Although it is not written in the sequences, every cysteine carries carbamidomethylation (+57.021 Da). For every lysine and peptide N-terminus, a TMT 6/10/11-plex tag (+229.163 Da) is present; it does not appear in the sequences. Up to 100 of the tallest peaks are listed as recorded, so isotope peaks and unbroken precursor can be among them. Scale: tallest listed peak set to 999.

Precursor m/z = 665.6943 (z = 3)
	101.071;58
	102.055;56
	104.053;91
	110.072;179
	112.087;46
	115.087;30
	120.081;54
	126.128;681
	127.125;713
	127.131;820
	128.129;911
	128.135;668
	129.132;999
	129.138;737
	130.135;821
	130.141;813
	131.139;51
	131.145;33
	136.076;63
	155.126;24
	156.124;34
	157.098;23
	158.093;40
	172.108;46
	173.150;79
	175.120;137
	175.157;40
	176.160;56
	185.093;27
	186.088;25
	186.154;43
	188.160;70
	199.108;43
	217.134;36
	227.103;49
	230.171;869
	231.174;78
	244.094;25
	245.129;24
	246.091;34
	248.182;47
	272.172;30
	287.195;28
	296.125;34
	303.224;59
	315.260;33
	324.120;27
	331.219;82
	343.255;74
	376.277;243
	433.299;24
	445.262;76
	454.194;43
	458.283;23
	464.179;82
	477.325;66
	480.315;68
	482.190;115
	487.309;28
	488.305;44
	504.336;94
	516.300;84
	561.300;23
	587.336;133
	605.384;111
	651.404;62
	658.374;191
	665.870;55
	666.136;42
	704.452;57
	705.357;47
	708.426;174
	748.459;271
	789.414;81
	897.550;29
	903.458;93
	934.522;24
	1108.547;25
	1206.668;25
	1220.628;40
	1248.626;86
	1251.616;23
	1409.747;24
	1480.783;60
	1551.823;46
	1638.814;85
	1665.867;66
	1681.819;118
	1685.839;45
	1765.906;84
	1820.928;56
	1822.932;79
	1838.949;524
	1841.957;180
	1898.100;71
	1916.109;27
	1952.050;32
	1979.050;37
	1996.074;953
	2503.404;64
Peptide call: TNAAAMNMGRPFQK, almost certain
Mass error: +0.8 ppm; Matched intensity: 66%; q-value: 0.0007; Protein: La-related protein 4 (LARP4, Q71RC2); Location: 359-372; Taxon: Homo sapiens; Precursor neutral mass: 1994.061 Da; Stretches of unproven order: M8-R10
Interpreted peaks:
ion	m/z
immonium Q	101.07
immonium M	104.05
immonium R-NH3	112.09
immonium F	120.08
reporter	126.13
reporter	127.13
reporter	127.13
reporter	128.13
reporter	128.14
reporter	129.13
reporter	129.14
reporter	130.14
reporter	130.14
reporter	131.14
reporter	131.15
tag ion	230.17
tag ion+i	231.17
a1	303.22
b1	331.22
y1	376.28
b2	445.26
y2-NH3	487.31
a3	488.31
y2	504.34
b3	516.30
b4	587.34
y3	651.40
b5	658.37
y4	748.46
b6	789.41
b7	903.46
y8	1206.67

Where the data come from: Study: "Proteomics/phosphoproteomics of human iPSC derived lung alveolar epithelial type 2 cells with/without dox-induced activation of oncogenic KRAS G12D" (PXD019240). organism=Homo sapiens. The sample: strain: iPSC line with NKX2-1 GFP and SFTPC tdTomato reporters; material: iPSC-derived alveolar epithelial type 2 cells; genotype: doxycycline-inducible KRAS G12D in AAVS1; extract: whole proteome; tmt mix: doxycycline vs vehicle. The protease here was trypsin. Mass spectrometer: Q Exactive HF-X. The peak lists were processed by MaxQuant, which moves fragments of known charge to their 1+ m/z.